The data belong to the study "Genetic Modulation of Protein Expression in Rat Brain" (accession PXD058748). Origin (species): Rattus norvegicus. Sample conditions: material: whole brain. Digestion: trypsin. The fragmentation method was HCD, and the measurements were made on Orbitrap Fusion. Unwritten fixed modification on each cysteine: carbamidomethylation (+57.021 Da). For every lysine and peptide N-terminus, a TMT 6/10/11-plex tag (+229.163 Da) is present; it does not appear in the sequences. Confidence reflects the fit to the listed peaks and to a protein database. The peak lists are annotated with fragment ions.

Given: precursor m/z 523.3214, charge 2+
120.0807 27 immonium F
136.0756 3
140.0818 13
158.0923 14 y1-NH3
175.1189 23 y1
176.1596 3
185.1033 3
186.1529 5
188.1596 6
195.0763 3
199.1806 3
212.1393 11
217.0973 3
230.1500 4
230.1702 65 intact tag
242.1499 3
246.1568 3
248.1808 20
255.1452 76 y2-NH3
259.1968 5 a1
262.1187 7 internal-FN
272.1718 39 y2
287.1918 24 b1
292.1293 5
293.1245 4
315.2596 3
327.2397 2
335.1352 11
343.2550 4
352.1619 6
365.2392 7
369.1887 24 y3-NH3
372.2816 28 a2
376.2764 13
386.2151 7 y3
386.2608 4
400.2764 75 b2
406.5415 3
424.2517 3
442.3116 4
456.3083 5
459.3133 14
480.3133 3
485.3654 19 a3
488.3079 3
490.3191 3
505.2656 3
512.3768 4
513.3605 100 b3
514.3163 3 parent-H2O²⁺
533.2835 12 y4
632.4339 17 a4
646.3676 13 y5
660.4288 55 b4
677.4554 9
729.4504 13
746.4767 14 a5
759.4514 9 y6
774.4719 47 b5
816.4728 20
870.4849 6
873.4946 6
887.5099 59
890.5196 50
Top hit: GLIFNPR (confidence 0.99)
Modifications: only the fixed ones | Elemental formula: C46[13C]4H81N12[15N]O11 | Calculated monoisotopic mass: 1044.6283 Da | Mass error: -0.1 ppm | Intensity explained: 67% | Neutral mass: 1044.628 Da | Residues whose order the peaks leave open: none